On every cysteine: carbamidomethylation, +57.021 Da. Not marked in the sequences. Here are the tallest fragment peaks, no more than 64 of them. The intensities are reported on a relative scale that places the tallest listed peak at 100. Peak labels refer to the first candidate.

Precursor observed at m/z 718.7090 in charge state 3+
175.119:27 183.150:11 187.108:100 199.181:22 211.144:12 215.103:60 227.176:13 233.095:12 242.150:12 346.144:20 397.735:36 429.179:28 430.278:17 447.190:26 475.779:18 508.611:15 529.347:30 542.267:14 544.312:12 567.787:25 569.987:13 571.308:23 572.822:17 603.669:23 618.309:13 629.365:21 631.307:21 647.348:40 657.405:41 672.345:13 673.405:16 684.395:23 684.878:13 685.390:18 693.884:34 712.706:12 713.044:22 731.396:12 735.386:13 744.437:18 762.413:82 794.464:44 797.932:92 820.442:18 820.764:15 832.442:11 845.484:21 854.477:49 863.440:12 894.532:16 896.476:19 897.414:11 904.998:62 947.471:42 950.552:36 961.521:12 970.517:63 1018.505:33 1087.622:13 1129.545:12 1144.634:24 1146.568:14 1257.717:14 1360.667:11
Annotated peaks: 175.12 (y1 +R), 430.28 (y4 +LAA), 529.35 (y5 +V), 657.41 (y6 +Q), 794.46 (y7 +H), 397.74 (y7++), 950.55 (y9 +GV), 475.78 (y9++), 1087.62 (y10 +H), 544.31 (y10++), 1144.63 (y11 +G), 572.82 (y11++), 1257.72 (y12 +L), 629.37 (y12++), 693.88 (y13++ +E), 762.41 (y14++ +H), 797.93 (y15++ +A), 854.48 (y16++ +L), 905.00 (y17++ +T), 603.67 (y17+++), 970.52 (y18++ +M), 647.35 (y18+++), 215.10 (b2 +DV), 346.14 (b3 +M), 447.19 (b4 +T), 631.31 (b6 +LA), 897.41 (b8 +HE), 1360.67 (b13), 684.88 (y13-H2O++), 961.52 (y18-H2O++), 429.18 (b4-H2O), 542.27 (b5-H2O), 187.11 (a2), 712.71 (precursor-H2O+++), 713.04 (precursor-NH3+++), 233.10 (internal MT)
Proposed peptide: DVMTLAHELGHGVHQVLAAR, probability 99%
Mods: none
Elemental formula: C93H152N30O27S
Calculated mass: 2153.1164 Da
Intensity explained: 70%
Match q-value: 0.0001
Observed mass: 2153.105 Da
Stretches of unproven order: D1-V2, G12-V13, L17-A19

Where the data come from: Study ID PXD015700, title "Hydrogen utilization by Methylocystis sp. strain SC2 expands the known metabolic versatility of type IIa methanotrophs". The sample under study is from Methylocystis hydrogenophila. Proteolysis was carried out with trypsin. Acquired on Q Exactive.